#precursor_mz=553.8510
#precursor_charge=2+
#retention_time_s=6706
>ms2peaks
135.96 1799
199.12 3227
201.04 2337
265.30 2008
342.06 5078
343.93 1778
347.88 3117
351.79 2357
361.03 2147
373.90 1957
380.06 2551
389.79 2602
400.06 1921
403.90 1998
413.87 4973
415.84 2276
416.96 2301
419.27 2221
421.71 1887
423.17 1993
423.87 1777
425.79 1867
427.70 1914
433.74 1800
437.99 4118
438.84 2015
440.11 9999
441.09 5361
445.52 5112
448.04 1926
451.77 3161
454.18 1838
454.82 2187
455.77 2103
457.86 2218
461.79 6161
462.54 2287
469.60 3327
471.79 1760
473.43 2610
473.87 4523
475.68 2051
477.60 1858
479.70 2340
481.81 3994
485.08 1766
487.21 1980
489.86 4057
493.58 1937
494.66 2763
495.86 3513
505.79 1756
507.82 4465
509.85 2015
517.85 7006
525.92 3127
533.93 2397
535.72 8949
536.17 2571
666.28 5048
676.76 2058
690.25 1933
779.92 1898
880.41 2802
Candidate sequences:
#1 LLDVLLPPAR, probability 0.90
Mods: none | Chemical formula: C52H91N13O13 | Calculated mass: 1105.6859 Da | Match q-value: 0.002 | From protein: ATP-dependent protease ATPase subunit HslU (hslU, Q0KF69) | Species: Cupriavidus necator
Interpreted peaks: a2 (199.12); b3 (342.06); b4-H2O (423.17); y4 (440.11); b5-H2O or y5-NH3 (536.17); y6 (666.28); y8 (880.41)

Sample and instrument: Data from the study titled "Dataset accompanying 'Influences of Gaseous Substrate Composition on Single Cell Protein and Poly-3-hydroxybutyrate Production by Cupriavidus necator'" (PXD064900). In terms of species, the sample is from Cupriavidus necator H16. Cupriavidus necator was grown in bioreactors on different H2:CO2 gas ratios (1:1, 3:1, 8:1) to study single cell protein and PHB production. Cell pellets were sampled on days 0, 1 and 7 for label-free proteomics to compare protein expression across gas ratios and time. Protease: trypsin. Mass spectrometer: Orbitrap Fusion Lumos. Expect fragment mass errors of up to 0.5 m/z.